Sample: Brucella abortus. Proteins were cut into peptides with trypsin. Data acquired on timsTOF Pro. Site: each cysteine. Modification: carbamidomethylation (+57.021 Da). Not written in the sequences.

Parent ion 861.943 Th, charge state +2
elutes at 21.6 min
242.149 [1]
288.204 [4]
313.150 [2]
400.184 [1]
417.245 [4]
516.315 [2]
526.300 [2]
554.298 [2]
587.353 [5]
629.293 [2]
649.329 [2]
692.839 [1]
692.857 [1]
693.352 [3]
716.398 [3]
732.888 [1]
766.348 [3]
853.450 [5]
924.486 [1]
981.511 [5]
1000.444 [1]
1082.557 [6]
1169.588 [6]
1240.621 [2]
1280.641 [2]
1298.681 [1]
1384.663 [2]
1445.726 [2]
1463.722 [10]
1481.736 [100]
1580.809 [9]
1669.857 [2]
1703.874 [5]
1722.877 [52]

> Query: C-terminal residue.
Arginine (R).

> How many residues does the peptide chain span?
Residue count: 18.

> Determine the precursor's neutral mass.
1721.871 Da, found by subtracting 1.00728 from the m/z and multiplying the difference by 2.

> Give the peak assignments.
y2 at 288.20, y3 at 417.25, y4 at 516.32, y5 at 587.35, y6 at 716.40, y7 at 853.45, y8 at 924.49, y9 at 981.51, y10 at 1082.56, y11 at 1169.59, y12 at 1240.62, y13++ at 649.33, y14 at 1384.66, y14++ at 692.84, y15 at 1481.74, y16 at 1580.81, b3 at 242.15, b7 at 554.30, y13-NH3 at 1280.64, y15-H2O at 1463.72, a7 at 526.30, parent at 1722.88, internal-PSGA at 313.15, internal-PSGAS at 400.18

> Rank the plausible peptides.
AAVPSGASTGAHEAVELR, 0.99

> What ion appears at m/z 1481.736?
m/z 1481.736 corresponds to y15, i.e. the last 15 residues (PSGASTGAHEAVELR), charge 1+.

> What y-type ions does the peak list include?
y2, y3, y4, y5, y6, y7, y8, y9, y10, y11, y12, y13, y14, y15 and y16.

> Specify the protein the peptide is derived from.
Enolase (eno, Q57D07), residues 35 to 52.